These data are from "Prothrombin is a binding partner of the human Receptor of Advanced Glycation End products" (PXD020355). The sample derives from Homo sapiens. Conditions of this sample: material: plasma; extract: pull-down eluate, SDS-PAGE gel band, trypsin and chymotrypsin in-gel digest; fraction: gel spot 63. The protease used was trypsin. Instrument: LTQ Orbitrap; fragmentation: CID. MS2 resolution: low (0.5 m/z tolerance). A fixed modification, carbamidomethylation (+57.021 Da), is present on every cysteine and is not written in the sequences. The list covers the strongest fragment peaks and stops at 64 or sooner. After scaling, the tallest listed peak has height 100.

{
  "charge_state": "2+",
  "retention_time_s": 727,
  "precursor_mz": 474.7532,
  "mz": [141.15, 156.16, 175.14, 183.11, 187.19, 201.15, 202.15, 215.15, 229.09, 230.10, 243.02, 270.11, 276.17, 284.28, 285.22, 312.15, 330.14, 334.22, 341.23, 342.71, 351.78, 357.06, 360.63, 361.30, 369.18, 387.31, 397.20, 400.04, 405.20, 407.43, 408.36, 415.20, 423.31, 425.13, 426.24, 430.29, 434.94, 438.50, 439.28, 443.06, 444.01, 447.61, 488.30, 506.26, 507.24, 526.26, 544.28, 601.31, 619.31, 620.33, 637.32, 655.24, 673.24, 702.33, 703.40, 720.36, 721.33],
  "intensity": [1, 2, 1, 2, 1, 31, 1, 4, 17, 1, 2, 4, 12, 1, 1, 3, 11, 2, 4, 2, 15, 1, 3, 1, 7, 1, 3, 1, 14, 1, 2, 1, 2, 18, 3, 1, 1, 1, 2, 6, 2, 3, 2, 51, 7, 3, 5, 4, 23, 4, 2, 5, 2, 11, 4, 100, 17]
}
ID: LESITTER
Match confidence: very likely, 95%
Modifications: none; Formula: C39H69N11O16; Calculated mass: 947.4924 Da; Error: -0.6 ppm; Intensity explained: 35%; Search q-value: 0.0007; Taxon: Homo sapiens; Measured neutral mass: 947.492 Da
Annotation: 405.20 y3; 506.26 y4; 619.31 y5; 330.14 b3; 544.28 b5; 488.30 y4-H2O; 601.31 y5-H2O; 312.15 b3-H2O; 425.13 b4-H2O; 526.26 b5-H2O; 215.15 a2; 507.24 y4 M+1; 620.33 y5 M+1